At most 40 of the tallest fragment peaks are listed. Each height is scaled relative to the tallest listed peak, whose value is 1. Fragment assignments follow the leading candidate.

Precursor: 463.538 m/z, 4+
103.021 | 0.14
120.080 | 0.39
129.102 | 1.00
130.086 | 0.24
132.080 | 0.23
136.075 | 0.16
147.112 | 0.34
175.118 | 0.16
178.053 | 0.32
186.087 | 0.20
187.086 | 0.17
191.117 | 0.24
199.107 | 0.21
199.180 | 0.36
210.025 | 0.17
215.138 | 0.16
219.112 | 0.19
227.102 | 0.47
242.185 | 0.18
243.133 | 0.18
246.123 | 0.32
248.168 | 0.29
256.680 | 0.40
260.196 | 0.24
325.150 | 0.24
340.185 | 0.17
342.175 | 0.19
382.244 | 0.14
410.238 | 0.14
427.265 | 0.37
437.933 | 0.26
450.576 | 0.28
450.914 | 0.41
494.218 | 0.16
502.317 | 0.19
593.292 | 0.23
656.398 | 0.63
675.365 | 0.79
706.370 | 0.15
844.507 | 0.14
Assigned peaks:
y1-H2O	129.10
y1-NH3	130.09
y1	147.11
b2	242.19
y2	260.20
int. IPE	340.19
b4-NH3	410.24
b4	427.27
y11+++	437.93
y4	502.32
y11++	656.40
y7	844.51
Candidate sequences:
1. LKGQIPEIKQTLEILK (confidence 90%)
Modifications: none; Molecular formula: C85H151N21O24; Share of listed intensity explained: 35%; Order not shown by the fragments: L1-K2, G3-Q4, P6-K9, Q10-L12, E13-I14

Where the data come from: Biological source: Homo sapiens. The sample: material: UPS1 protein standard spike-in; dose: 300 fmol UPS1; method: Q Exactive shotgun LC-MS/MS. Digested with trypsin. Fragmentation mode: HCD.